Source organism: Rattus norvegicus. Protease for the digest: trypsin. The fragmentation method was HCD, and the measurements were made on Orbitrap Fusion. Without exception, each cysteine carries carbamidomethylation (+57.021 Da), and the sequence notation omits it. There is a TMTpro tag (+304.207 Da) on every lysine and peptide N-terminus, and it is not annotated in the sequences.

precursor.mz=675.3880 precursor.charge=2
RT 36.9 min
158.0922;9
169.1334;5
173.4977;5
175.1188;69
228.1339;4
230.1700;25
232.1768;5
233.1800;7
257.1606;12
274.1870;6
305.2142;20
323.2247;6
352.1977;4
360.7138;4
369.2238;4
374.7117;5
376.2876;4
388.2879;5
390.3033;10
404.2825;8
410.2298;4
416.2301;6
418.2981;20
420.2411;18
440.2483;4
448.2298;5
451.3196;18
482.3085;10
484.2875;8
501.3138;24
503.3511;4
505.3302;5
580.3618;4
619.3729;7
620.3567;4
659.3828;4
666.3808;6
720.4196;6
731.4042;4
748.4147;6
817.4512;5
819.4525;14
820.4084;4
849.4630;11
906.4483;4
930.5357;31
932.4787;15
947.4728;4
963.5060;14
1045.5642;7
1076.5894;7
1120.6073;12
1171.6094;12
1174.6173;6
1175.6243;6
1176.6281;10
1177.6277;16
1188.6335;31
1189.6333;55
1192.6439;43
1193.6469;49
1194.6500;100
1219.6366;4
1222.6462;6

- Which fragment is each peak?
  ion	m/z
y1 +R	175.1188
y2 +V	274.1870
y7	659.3828
y9 +SA	817.4512
y10 +L	930.5357
b1 +D	420.2411
b3 +LS	620.3567
b5 +AG	748.4147
b6 +A	819.4525
b9 +VSA	1076.5894
y1-17	158.0922
y2-17	257.1606
a2	505.3302
a5	720.4196
parent-18(2+)	666.3808
int. GAV	228.1339
whole tag	305.2142

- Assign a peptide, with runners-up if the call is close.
  * DLSAGAVSAVR: 0.99

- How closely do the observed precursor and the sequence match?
  The mass error is -1.5 ppm, as the calculated m/z is 675.3890.

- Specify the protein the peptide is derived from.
  Isoaspartyl peptidase/L-asparaginase (Asrgl1, Q8VI04), residues 109 to 119.

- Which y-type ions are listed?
  y1, y2, y7, y9 and y10.